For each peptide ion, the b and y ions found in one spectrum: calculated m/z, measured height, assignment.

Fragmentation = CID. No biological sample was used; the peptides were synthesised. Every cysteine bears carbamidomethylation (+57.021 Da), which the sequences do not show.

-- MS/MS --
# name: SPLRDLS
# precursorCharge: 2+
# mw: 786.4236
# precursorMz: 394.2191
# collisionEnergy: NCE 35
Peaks
185.092,"14" <b2>
219.134,"4" <y2>
285.156,"7" <b5^2>
298.176,"8" <b3>
302.177,"4" <y5^2>
334.161,"2" <y3>
341.698,"100" <b6^2>
350.703,"71" <y6^2>
454.277,"9" <b4>
490.262,"20" <y4>
569.304,"11" <b5>
603.346,"45" <y5>
682.388,"61" <b6>
700.399,"4" <y6>

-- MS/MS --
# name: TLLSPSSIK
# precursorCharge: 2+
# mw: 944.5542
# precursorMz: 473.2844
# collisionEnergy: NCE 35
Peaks
215.139,"33" <b2>
328.223,"9" <b3>
366.219,"2" <y7^2>
415.255,"3" <b4>
531.314,"8" <y5>
618.346,"26" <y6>
731.430,"100" <y7>

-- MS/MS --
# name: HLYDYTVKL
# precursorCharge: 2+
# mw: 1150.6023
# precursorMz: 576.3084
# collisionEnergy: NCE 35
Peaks
251.150,"52" <b2>
260.197,"33" <y2>
359.265,"7" <y3>
397.179,"3" <b6^2>
414.214,"7" <b3>
446.714,"1" <b7^2>
460.313,"5" <y4>
507.779,"2" <y8^2>
510.761,"3" <b8^2>
529.241,"38" <b4>
623.376,"36" <y5>
692.304,"10" <b5>
738.403,"12" <y6>
793.352,"22" <b6>
892.420,"100" <b7>
901.467,"95" <y7>
1014.551,"24" <y8>
1020.515,"8" <b8>

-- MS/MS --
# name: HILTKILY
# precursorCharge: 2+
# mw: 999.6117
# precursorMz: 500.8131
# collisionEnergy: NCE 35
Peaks
182.081,"6" <y1>
251.150,"65" <b2>
295.165,"23" <y2>
353.734,"12" <b6^2>
364.234,"7" <b3>
408.249,"2" <y3>
410.276,"89" <b7^2>
465.282,"7" <b4>
536.344,"4" <y4>
593.377,"16" <b5>
637.392,"12" <y5>
706.461,"22" <b6>
750.476,"100" <y6>
819.545,"7" <b7>
863.560,"16" <y7>

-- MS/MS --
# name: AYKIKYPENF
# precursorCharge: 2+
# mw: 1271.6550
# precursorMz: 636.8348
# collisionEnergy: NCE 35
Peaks
235.108,"6" <b2>
280.129,"14" <y2>
363.203,"14" <b3>
399.195,"6" <y6^2>
409.172,"2" <y3>
432.753,"4" <b7^2>
455.737,"1" <y7^2>
476.287,"66" <b4>
497.274,"16" <b8^2>
506.225,"71" <y4>
519.785,"100" <y8^2>
554.295,"47" <b9^2>
601.316,"23" <y9^2>
604.382,"48" <b5>
669.288,"58" <y5>
767.445,"39" <b6>
797.383,"70" <y6>
864.498,"3" <b7>
910.467,"93" <y7>
993.540,"18" <b8>
1038.562,"22" <y8>
1107.583,"3" <b9>

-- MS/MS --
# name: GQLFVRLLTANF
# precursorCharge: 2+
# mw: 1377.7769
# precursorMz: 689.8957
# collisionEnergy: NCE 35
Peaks
280.129,"4" <y2>
351.166,"1" <y3>
452.214,"8" <y4>
514.816,"4" <b9^2>
540.814,"1" <y9^2>
545.308,"1" <b5>
550.335,"6" <b10^2>
565.298,"2" <y5>
597.356,"6" <y10^2>
607.356,"100" <b11^2>
661.385,"2" <y11^2>
701.409,"1" <b6>
814.493,"2" <b7>
834.483,"2" <y7>
927.577,"24" <b8>
933.552,"2" <y8>
1028.625,"6" <b9>
1080.620,"2" <y9>
1099.662,"7" <b10>
1213.705,"2" <b11>

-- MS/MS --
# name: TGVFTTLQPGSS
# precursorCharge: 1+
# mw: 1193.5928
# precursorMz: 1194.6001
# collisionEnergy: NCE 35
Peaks
347.156,"3" <y4>
475.215,"8" <y5>
506.261,"3" <b5>
607.309,"3" <b6>
720.393,"21" <b7>
790.394,"4" <y8>
848.451,"100" <b8>
937.463,"5" <y9>
1002.525,"5" <b10>
1036.531,"1" <y10>
1089.557,"31" <b11>

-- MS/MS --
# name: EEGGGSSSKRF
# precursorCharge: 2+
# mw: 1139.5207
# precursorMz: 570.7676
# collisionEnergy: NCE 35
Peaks
259.092,"2" <b2>
312.677,"2" <y5^2>
322.187,"9" <y2>
413.214,"12" <y8^2>
441.725,"100" <y9^2>
450.282,"7" <y3>
488.228,"60" <b10^2>
506.246,"29" <y10^2>
537.314,"15" <y4>
624.346,"14" <y5>
711.378,"8" <y6>
768.400,"8" <y7>
825.421,"9" <y8>
882.443,"19" <y9>
1011.485,"1" <y10>

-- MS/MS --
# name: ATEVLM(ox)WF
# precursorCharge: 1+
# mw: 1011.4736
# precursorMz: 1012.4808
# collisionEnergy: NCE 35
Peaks
302.135,"1" <b3>
352.166,"2" <y2>
401.203,"1" <b4>
499.201,"17" <y3>
514.287,"4" <b5>
612.285,"14" <y4>
661.323,"40" <b6>
711.353,"7" <y5>
840.396,"4" <y6>
847.402,"100" <b7>

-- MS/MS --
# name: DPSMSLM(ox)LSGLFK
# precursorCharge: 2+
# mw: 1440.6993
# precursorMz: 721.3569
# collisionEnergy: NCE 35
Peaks
213.087,"1" <b2>
294.181,"15" <y2>
300.119,"11" <b3>
407.265,"5" <y3>
431.159,"7" <b4>
464.287,"36" <y4>
506.281,"3" <y9^2>
518.192,"14" <b5>
551.319,"33" <y5>
571.801,"2" <y10^2>
615.317,"17" <y11^2>
631.276,"12" <b6>
663.843,"16" <y12^2>
664.403,"36" <y6>
778.311,"16" <b7>
811.438,"37" <y7>
891.395,"21" <b8>
924.522,"25" <y8>
978.427,"26" <b9>
1011.554,"100" <y9>
1035.448,"4" <b10>
1142.595,"20" <y10>
1148.533,"23" <b11>
1229.627,"11" <y11>
1295.601,"17" <b12>

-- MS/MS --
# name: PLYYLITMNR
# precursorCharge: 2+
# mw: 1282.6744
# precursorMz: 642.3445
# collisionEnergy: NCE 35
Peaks
211.144,"19" <b2>
289.162,"8" <y2>
374.207,"31" <b3>
420.202,"27" <y3>
521.250,"78" <y4>
537.271,"34" <b4>
593.818,"2" <y9^2>
634.334,"92" <y5>
650.355,"25" <b5>
747.418,"58" <y6>
763.439,"45" <b6>
864.487,"19" <b7>
910.482,"66" <y7>
995.527,"3" <b8>
1073.545,"100" <y8>
1109.570,"3" <b9>
1186.629,"8" <y9>

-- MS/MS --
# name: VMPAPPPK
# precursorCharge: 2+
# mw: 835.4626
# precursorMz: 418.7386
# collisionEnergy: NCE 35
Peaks
231.116,"26" <b2>
303.684,"100" <y6^2>
438.271,"2" <y4>
606.361,"79" <y6>

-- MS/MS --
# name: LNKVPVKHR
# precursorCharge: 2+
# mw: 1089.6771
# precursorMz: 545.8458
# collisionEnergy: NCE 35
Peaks
175.119,"7" <y1>
228.134,"3" <b2>
312.178,"18" <y2>
318.701,"2" <y5^2>
356.229,"11" <b3>
368.235,"1" <y6^2>
390.261,"15" <b7^2>
432.282,"10" <y7^2>
440.273,"15" <y3>
455.298,"48" <b4>
489.304,"6" <y8^2>
539.341,"3" <y4>
636.394,"100" <y5>
735.462,"18" <y6>
779.514,"5" <b7>
863.557,"3" <y7>
916.573,"2" <b8>